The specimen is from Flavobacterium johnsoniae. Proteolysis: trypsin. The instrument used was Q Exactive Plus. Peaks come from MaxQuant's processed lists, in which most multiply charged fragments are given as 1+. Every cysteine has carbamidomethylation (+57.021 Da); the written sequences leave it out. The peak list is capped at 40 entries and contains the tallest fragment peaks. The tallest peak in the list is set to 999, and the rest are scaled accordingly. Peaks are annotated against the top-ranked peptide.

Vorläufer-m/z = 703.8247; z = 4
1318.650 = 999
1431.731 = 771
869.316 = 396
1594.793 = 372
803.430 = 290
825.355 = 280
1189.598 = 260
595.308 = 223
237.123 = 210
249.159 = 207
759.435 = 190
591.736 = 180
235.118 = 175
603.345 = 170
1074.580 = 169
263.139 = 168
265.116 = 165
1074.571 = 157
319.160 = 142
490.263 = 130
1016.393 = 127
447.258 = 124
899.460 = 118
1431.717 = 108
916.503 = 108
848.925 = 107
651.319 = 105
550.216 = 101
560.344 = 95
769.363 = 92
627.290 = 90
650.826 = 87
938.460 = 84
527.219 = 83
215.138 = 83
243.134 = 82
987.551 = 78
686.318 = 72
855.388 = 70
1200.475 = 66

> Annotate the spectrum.
319.160,y3 +GDK
447.258,y4 +K
560.344,y5 +L
803.430,y7 +NE
916.503,y8 +L
987.551,y9 +A
1074.580,y10 +S
1189.598,y11 +D
595.308,y11++
1318.650,y12 +E
1431.731,y13 +I
1594.793,y14 +Y
235.118,b2 +HP
869.316,b7
1016.393,b8 +F
650.826,y12-H2O++
651.319,y12-NH3++
550.216,b4-H2O
1200.475,b10-H2O
215.138,int. IE-CO
237.123,int. TY-CO
243.134,int. IE
265.116,int. TY

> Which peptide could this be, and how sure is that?
HPWM(+15.99)DEGFTTYIEDSALNELKGDK - 98%

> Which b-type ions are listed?
b2, b7 and b8.

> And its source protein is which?
Peptidase family M1 (SAMN05444388_101750, A0A1M5H924), residues 398 to 421 (not unique: other genes encoding it, 1).

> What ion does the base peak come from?
You are looking at y12 at m/z 1318.650, which corresponds to the last 12 residues (EDSALNELKGDK), charge 1+.

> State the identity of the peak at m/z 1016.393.
The peak at m/z 1016.393 is b8: the first 8 residues (HPWMDEGF), charge 1+.